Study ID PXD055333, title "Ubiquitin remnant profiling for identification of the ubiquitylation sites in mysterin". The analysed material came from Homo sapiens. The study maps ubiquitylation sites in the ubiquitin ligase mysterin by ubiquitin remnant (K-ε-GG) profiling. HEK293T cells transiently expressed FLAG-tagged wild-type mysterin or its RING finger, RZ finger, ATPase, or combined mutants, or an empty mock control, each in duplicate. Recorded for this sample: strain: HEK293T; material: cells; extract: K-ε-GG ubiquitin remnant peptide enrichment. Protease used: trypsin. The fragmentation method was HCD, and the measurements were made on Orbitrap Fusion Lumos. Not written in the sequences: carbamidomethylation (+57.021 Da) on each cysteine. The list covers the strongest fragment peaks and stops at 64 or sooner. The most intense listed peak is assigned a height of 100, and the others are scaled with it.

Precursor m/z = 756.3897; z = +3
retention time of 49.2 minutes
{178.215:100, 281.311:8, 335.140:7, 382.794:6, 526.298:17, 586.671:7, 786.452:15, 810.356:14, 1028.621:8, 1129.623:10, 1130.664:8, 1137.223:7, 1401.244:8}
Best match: SQHSGNAQVTQTK(gg)FLPNAPK - 0.60
Peak assignments: 335.14 = b3-H2O | 526.30 = y5 | 786.45 = y7 | 810.36 = b8 | 1129.62 = y9